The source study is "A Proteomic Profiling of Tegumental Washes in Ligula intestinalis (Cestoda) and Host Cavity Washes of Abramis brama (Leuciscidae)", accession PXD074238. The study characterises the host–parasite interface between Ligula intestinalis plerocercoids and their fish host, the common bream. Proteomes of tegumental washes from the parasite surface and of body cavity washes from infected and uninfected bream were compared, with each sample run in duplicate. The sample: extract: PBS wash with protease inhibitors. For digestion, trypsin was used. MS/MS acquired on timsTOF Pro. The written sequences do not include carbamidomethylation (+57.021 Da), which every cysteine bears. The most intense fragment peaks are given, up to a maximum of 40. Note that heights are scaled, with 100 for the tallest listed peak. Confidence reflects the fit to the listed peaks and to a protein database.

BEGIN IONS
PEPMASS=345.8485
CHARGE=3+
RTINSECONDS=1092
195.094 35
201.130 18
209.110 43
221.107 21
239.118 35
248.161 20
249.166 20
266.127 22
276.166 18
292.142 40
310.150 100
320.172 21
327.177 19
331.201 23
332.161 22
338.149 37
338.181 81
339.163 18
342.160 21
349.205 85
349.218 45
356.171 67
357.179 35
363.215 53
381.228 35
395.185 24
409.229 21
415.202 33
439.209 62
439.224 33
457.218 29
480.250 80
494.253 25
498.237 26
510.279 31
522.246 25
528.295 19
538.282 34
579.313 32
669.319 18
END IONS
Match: FAHTVMTTK
Certainty: 0.98
Theoretical neutral mass: 1034.5219 Da | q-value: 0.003 | Precursor neutral mass: 1034.524 Da
Fragment assignments:
mz,ion
248.161,y2
292.142,internal AHT-H2O
310.150,internal AHT
320.172,internal HTV-H2O
331.201,y3-H2O
332.161,internal TVM
338.181,internal HTV
349.205,y3
356.171,b3
439.209,b4-H2O
457.218,b4
480.250,y4
538.282,b5-H2O
579.313,y5
669.319,b6-H2O